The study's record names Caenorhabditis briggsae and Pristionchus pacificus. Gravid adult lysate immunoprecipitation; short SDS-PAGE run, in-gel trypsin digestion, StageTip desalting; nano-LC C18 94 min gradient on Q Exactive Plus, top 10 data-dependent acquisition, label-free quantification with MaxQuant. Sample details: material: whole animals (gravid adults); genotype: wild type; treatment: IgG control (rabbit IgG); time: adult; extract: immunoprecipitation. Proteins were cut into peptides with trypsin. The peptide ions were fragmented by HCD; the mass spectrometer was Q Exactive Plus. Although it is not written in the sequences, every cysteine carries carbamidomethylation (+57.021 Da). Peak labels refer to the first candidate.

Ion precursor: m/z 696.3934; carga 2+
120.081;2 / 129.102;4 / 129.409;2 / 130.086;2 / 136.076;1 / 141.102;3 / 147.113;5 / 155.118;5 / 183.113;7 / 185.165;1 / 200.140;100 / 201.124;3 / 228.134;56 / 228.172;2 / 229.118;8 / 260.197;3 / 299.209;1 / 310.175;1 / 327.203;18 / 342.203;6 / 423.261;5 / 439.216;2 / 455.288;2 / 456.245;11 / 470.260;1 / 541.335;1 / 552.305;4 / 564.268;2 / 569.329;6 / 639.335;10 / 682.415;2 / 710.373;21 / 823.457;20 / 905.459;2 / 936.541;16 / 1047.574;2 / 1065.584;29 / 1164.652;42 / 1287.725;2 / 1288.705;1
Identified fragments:
ion	m/z
y1 +K	147.113
y2 +L	260.197
y3 +Y	423.261
y4 +E	552.305
y5 +S	639.335
y6 +A	710.373
y7 +I	823.457
y8 +L	936.541
y9 +E	1065.584
y10 +V	1164.652
b2 +NI	228.134
b3 +V	327.203
b4 +E	456.245
b5 +L	569.329
b6 +I	682.415
y1-H2O	129.102
y1-NH3	130.086
y9-H2O	1047.574
b3-NH3	310.175
b4-NH3	439.216
a2	200.140
a3	299.209
a5	541.335
int VE-CO	201.124
int VE	229.118
int IVE	342.203
int IVEL	455.288
Y immonium	136.076
Possible peptides: {"NIVELIASEYLK": "very strong"}
Modifications: none | Precursor error: +1.1 ppm | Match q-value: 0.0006 | Protein: Integrin beta (WBGene00114984, A0A8R1YL42) | Location: 379-390 | Organism: Pristionchus pacificus | Observed mass: 1390.772 Da | Order not shown by the fragments: N1-I2